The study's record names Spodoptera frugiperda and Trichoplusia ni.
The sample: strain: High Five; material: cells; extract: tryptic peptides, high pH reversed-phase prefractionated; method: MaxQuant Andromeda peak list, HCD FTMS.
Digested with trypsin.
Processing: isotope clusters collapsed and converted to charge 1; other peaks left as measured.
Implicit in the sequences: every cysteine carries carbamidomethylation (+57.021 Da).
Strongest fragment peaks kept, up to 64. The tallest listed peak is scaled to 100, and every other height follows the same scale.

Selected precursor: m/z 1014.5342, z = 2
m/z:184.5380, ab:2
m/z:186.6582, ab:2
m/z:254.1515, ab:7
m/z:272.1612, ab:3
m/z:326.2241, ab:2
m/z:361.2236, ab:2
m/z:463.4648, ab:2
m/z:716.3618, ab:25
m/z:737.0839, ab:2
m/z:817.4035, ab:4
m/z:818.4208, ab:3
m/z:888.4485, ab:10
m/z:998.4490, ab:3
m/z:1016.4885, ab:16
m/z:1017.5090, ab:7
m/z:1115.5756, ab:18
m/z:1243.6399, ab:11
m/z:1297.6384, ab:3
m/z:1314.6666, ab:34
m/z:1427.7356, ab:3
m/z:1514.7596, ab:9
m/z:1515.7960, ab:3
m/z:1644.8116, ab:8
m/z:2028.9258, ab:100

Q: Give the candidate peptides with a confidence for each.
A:
#1 ASLLESLAQVQATPEEVSR - 0.99

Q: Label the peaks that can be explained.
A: 254.15 (b_3-H2O); 272.16 (b_3); 361.22 (y_3); 716.36 (y_6); 817.40 (y_7); 888.45 (y_8); 1016.49 (y_9); 1115.58 (y_10); 1243.64 (y_11); 1297.64 (y_12-NH3); 1314.67 (y_12); 1427.74 (y_13); 1514.76 (y_14)